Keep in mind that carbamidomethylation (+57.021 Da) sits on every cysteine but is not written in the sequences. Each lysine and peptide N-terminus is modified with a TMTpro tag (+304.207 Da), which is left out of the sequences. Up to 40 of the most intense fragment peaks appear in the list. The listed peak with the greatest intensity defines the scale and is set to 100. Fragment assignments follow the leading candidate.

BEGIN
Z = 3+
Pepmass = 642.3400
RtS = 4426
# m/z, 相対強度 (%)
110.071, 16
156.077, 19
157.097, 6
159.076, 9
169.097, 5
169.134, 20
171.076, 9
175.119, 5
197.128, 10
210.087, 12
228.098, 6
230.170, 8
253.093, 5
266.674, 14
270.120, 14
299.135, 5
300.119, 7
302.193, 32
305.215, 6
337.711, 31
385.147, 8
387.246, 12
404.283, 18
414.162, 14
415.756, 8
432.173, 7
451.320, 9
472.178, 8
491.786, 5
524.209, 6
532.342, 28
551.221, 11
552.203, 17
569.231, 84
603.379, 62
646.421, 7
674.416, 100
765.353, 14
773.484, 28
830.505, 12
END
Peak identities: 110.071 -> imm(H), 156.077 -> y1, 157.097 -> internal VG, 159.076 -> internal GT, 169.097 -> internal AP, 169.134 -> internal PV-28, 197.128 -> internal PV, 253.093 -> y2-17, 270.120 -> y2, 300.119 -> internal PSD, 305.215 -> intact tag, 385.147 -> y3, 404.283 -> b1, 414.162 -> internal PSDN, 472.178 -> y4, 532.342 -> b2, 551.221 -> y5-18, 552.203 -> y5-17, 569.231 -> y5, 603.379 -> b3, 646.421 -> a4, 674.416 -> b4, 765.353 -> y7, 773.484 -> b5, 830.505 -> b6
Best match: VQAAVGTSAAPVPSDNH (99%)
Modified residues: only the fixed ones
Explained intensity: 76%
Cleavages seen: 12 of 16
Source protein: Apolipoprotein E (APOE, P02649)
Position in protein: 301-317
Protein's organism: Homo sapiens
Precursor neutral mass: 1923.998 Da
Residues the ladder does not order: T7-A10, P11-V12

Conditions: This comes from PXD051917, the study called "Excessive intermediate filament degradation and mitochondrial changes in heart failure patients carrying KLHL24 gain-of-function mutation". Source species: Homo sapiens. Proteolytic enzyme: trypsin. Instrument and fragmentation method: Orbitrap Exploris 480, HCD.